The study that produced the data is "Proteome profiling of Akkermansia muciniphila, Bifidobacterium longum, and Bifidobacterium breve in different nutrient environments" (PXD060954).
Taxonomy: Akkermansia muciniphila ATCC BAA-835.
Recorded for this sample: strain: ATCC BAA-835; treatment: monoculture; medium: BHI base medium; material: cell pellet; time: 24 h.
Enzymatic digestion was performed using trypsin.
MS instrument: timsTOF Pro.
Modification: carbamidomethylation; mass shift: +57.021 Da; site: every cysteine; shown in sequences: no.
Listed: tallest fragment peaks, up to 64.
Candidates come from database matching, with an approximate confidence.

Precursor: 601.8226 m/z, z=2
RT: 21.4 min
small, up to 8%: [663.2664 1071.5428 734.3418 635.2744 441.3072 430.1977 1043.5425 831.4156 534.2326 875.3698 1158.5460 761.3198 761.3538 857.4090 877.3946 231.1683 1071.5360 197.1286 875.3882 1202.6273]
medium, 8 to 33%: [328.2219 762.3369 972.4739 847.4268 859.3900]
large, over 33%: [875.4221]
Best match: FDRDEVIPVI (0.99)
Mods: none; Chemical formula: C55H87N13O17; Bonds covered: 6 of 9; Source protein: Nitroreductase (Amuc_1440, B2UKY9); Species: Akkermansia muciniphila; Observed mass: 1201.631 Da; Order not shown by the fragments: F1-D4
Ions assigned: 197.13 = internal PV; 231.17 = y2; 328.22 = y3; 441.31 = y4; 534.23 = b4; 635.27 = a5; 663.27 = b5; 734.34 = a6; 762.34 = b6; 847.43 = a7; 857.41 = b7-H2O; 875.42 = b7; 972.47 = b8; 1043.54 = a9; 1071.54 = b9